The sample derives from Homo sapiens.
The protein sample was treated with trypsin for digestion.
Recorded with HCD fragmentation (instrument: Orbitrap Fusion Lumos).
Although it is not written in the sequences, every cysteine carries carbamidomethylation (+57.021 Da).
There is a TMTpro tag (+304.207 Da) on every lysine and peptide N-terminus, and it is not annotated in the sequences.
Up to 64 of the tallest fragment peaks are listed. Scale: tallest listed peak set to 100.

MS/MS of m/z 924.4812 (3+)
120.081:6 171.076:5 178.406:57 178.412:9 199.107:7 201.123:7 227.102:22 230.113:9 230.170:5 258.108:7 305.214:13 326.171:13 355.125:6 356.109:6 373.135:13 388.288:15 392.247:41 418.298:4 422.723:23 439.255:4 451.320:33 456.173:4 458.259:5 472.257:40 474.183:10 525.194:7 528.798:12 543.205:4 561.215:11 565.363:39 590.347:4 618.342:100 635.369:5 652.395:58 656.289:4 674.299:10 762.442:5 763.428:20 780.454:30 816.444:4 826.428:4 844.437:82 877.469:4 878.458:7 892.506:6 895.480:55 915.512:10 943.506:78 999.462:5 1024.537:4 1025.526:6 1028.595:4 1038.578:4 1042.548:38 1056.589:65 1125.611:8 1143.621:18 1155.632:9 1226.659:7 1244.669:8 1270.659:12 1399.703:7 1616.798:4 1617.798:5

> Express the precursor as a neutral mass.
2770.422 Da, from (m/z − 1.00728) × 3.

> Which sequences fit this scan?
{"SPEPEVLSTQEDLFDQSNK": "99%"}

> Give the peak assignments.
618.34 -> b3, 844.44 -> b5, 943.51 -> b6, 1056.59 -> b7, 652.40 -> y3, 895.48 -> y5, 392.25 -> b1, 565.36 -> y2, 1042.55 -> y6, 451.32 -> y1, 780.45 -> y4, 227.10 -> internal PE, 763.43 -> y4-NH3, 1143.62 -> b8, 326.17 -> internal PEV, 373.14 -> internal QED, 305.21 -> whole tag, 1270.66 -> y8, 474.18 -> internal TQED, 915.51 -> a6, 230.11 -> internal TQ, 1155.63 -> y7, 1244.67 -> b9, 1125.61 -> b8-H2O, 1226.66 -> b9-H2O, 878.46 -> y5-NH3, 199.11 -> internal PE-CO, 258.11 -> internal QE, 201.12 -> internal LS, 1399.70 -> y9, 120.08 -> imm F, 1025.53 -> y6-NH3, 355.13 -> internal QED-H2O, 762.44 -> y4-H2O, 1617.80 -> b12 13C, 635.37 -> y3-NH3, 816.44 -> a5, 1028.60 -> a7, 877.47 -> y5-H2O, 1616.80 -> b12, 590.35 -> a3, 1038.58 -> b7-H2O, 439.26 -> internal PEVL, 826.43 -> b5-H2O, 1024.54 -> y6-H2O